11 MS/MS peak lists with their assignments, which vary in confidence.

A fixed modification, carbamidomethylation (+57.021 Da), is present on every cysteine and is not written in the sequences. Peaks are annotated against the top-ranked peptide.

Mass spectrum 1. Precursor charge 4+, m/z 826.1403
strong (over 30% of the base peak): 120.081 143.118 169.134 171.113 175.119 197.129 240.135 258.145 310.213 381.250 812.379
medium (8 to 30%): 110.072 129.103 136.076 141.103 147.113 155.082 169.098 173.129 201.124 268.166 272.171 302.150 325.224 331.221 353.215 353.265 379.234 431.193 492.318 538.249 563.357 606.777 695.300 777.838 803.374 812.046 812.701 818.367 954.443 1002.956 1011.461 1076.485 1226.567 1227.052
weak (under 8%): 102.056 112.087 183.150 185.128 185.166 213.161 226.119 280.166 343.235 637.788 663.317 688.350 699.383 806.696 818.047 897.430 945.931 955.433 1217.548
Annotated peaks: nothing assigned
Suggested sequence: unidentified
Precursor neutral mass: 3300.532 Da

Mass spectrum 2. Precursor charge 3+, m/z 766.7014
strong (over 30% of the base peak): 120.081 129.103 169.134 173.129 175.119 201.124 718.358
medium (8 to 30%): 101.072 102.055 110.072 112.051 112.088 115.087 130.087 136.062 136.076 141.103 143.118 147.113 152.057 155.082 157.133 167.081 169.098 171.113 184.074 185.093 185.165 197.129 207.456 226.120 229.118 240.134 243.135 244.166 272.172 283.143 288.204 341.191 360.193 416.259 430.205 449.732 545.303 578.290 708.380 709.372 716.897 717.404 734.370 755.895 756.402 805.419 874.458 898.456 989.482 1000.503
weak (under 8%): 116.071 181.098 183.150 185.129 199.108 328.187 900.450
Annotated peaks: 173.129 a2; 120.081 immonium F; 175.119 y1; 201.124 b2; 1000.503 y17-H3PO4(2+); 805.419 y6; 102.055 immonium E; 136.076 immonium Y; 989.482 y8-H3PO4; 341.191 int PSR; 416.259 y3; 708.380 y5; 874.458 y7-H3PO4; 101.072 immonium Q; 545.303 y4; 709.372 y5 isotope; 288.204 y2; 112.088 immonium R-NH3
Suggested sequence: SIPSRPQFANLDS(ph)PYEQLR
Reliability: fairly confident, 95%
Elemental formula: C98H153N28O34P
Backbone bonds with an ion: 7 of 18
Precursor neutral mass: 2297.082 Da

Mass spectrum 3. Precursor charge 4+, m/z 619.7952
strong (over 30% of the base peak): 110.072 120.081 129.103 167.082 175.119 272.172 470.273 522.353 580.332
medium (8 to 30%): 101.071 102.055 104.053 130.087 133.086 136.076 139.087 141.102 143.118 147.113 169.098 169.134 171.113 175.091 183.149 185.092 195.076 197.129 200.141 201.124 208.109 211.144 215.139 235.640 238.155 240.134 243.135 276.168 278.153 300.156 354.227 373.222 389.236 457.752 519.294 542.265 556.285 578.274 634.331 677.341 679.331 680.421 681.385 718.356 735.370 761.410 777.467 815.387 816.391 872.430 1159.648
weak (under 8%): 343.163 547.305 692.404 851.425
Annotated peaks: nothing assigned
Suggested sequence: no peptide assigned
Precursor neutral mass: 2475.152 Da

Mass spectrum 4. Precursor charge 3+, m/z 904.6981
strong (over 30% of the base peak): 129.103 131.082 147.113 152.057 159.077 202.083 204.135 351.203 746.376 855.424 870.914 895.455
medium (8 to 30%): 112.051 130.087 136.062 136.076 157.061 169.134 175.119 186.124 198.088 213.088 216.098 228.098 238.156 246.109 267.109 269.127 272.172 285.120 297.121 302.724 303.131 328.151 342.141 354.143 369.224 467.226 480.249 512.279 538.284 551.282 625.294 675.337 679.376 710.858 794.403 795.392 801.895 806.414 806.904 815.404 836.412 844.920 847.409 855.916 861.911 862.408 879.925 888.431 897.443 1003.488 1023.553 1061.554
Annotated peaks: 159.077 b2; 131.082 a2; 129.103 y1-H2O; 351.203 y3; 204.135 y2; 895.455 y8; 147.113 y1; 746.376 y14-H3PO4(2+); 679.376 y6; 1023.553 y9; 480.249 y4; 551.282 y5; 228.098 b3-H3PO4; 130.087 y1-NH3; 186.124 y2-H2O; 285.120 int SSQ-H2O; 512.279 y9(2+); 303.131 int SSQ; 710.858 y13-H3PO4(2+); 794.403 y7; 342.141 b4-H3PO4; 897.443 y17-H3PO4(2+)
Suggested sequence: SAS(ph)NTS(ph)LSSQAS(ph)DNVKTDKAEFGK
Reliability: doubtful, 25%
Other contenders: SASNT(ph)S(ph)LSSQAS(ph)DNVKTDKAEFGK [doubtful, 25%]; SAS(ph)NT(ph)SLSSQAS(ph)DNVKTDKAEFGK [doubtful, 15%]; SASNTS(ph)LS(ph)SQAS(ph)DNVKTDKAEFGK [doubtful, 5%]
Precursor neutral mass: 2711.072 Da

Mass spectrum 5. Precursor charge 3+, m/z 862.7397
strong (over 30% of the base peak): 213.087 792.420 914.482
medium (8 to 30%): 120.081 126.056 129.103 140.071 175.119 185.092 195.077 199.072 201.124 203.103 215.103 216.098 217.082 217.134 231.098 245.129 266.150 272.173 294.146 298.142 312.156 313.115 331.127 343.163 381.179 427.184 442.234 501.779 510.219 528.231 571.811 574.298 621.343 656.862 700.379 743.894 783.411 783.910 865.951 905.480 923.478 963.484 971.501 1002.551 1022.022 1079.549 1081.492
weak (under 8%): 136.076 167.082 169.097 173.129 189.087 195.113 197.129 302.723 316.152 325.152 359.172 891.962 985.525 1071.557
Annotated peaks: nothing assigned
Suggested sequence: unassigned
Precursor neutral mass: 2585.197 Da

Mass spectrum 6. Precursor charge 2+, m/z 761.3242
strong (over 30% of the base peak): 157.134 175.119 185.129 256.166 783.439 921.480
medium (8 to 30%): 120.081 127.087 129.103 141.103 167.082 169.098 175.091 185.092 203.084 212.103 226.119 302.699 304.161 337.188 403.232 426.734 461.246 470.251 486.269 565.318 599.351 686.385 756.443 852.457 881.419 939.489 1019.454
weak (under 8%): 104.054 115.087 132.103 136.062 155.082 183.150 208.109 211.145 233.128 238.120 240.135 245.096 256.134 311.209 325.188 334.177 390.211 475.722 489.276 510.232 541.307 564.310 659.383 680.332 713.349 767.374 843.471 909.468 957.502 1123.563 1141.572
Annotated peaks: 185.129 b2; 256.166 b3; 157.134 a2; 783.439 y7-H3PO4; 175.119 y1; 486.269 y4-H3PO4; 175.091 int AM-CO; 304.161 y2; 203.084 int AM; 403.232 y3; 686.385 y6-H3PO4; 185.092 int PS; 881.419 y7; 167.082 int PS-H2O; 599.351 y5-H3PO4; 475.722 y8-H3PO4(2+); 104.054 immonium M
Suggested sequence: ALAMSS(ph)PSLT(ph)VER
Reliability: fairly confident, 85%
Other contenders: ALAMS(ph)SPSLT(ph)VER [doubtful, 5%]
Elemental formula: C57H102N16O26P2S
Backbone bonds with an ion: 6 of 12
Precursor neutral mass: 1520.634 Da

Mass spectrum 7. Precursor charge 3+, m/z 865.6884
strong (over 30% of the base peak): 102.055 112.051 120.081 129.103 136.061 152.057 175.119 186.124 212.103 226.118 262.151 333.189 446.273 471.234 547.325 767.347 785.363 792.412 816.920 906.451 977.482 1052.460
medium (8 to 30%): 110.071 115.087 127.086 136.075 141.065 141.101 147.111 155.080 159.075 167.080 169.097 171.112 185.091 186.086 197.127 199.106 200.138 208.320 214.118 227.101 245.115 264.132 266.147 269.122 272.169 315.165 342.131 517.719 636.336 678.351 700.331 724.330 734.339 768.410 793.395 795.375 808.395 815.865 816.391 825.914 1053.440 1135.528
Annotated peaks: nothing assigned
Suggested sequence: none found
Precursor neutral mass: 2594.043 Da

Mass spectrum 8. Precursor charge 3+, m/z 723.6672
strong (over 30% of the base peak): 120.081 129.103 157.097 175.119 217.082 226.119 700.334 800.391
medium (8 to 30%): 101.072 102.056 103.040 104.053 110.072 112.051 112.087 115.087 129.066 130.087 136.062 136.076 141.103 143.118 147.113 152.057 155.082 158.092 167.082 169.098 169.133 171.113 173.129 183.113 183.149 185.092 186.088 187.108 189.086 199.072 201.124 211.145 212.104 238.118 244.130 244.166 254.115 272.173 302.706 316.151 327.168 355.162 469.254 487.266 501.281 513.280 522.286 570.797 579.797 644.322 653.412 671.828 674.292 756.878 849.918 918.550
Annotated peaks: 129.103 a2; 800.391 y15-H3PO4(2+); 700.334 y13-H3PO4(2+); 175.119 y1; 157.097 b2; 226.119 b3-H2O; 522.286 y9(2+); 513.280 y9-H2O(2+); 849.918 y16-H3PO4(2+); 102.056 immonium E; 756.878 y14-H3PO4(2+); 355.162 b4-H2O; 244.130 b3; 579.797 y10(2+); 570.797 y10-H2O(2+); 316.151 int VSE; 112.087 immonium R-NH3; 487.266 y4; 469.254 y4-H2O; 671.828 y12-H3PO4(2+); 158.092 y1-NH3
Suggested sequence: GVSEVSIGS(ph)DDSELARPNTR
Reliability: leaning, 65%
Other contenders: GVSEVSIGSDDS(ph)ELARPNTR [doubtful, 30%]
Precursor neutral mass: 2167.980 Da

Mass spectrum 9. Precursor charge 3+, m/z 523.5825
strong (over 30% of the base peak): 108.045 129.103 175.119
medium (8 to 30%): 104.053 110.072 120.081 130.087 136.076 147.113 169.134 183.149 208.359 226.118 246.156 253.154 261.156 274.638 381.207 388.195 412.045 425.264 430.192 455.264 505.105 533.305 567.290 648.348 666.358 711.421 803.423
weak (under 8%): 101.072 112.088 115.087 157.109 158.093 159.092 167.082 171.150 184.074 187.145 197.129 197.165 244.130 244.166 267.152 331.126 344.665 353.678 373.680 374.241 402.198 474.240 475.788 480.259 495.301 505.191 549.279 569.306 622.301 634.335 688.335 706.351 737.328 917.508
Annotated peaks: 175.119 y1; 120.081 immonium F; 246.156 y2; 110.072 immonium H; 567.290 y5; 648.348 y6-H2O; 666.358 y6; 274.638 b5-H3PO4(2+); 112.088 immonium R-NH3; 158.093 y1-NH3; 157.109 y1-H2O; 549.279 y5-H2O; 480.259 y4
Suggested sequence: RHAS(ph)NASVVSFSAR
Reliability: tentative, 60%
Other contenders: RHASNAS(ph)VVSFSAR [doubtful, 35%]
Precursor neutral mass: 1567.726 Da

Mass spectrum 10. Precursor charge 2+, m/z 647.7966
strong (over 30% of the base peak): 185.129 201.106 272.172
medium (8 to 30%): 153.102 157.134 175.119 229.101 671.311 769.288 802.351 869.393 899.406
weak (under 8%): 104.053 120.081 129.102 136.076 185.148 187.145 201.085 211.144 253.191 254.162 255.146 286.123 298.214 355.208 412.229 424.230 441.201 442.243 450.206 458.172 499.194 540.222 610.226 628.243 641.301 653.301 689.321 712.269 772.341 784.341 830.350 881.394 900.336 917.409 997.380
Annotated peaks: 272.172 y2; 185.129 b2; 201.106 int PM-CO; 899.406 y9-H3PO4; 157.134 a2; 769.288 y7; 671.311 y7-H3PO4; 229.101 int PM; 175.119 y1; 802.351 y8-H3PO4; 499.194 y9(2+); 458.172 int PMGGD; 900.336 y8; 442.243 y4-H3PO4; 997.380 y9; 540.222 y4; 255.146 y2-NH3; 286.123 int PMG; 254.162 y2-H2O; 104.053 immonium M; 355.208 y3-H3PO4; 450.206 y9-H3PO4(2+); 211.144 int IP; 712.269 y6; 298.214 b3
Suggested sequence: LAIPMGGDST(ph)PR
Reliability: fairly confident, 95%
Elemental formula: C51H88N15O20PS
Backbone bonds with an ion: 8 of 11
Precursor neutral mass: 1293.579 Da

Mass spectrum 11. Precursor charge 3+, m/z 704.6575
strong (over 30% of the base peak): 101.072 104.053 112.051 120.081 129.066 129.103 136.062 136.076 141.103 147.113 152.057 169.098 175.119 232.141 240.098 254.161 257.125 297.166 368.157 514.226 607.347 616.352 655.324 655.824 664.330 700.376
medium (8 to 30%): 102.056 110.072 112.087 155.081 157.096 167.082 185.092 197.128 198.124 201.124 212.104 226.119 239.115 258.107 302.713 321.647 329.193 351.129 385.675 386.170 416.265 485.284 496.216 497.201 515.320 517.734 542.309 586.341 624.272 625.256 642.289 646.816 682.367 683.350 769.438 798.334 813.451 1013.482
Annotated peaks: 240.098 b2-NH3; 175.119 y1; 232.141 y2; 101.072 a1; 368.157 b3-NH3; 700.376 y7-H3PO4; 257.125 b2; 104.053 immonium M; 514.226 b4; 624.272 b5-H2O; 386.170 int QQE; 497.201 b4-NH3; 239.115 b2-H2O; 496.216 b4-H2O; 485.284 y5-H3PO4; 112.087 immonium R-NH3; 102.056 immonium E; 642.289 b5; 416.265 y4; 625.256 b5-NH3
Suggested sequence: QQQEQQQATMLNTS(ph)AIGR
Reliability: fairly confident, 95%
Elemental formula: C81H139N28O34PS
Backbone bonds with an ion: 6 of 17
Precursor neutral mass: 2110.951 Da

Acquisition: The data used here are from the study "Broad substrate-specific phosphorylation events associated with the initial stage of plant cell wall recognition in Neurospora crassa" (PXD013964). Organism(s): Neurospora crassa. Acquired on Q Exactive.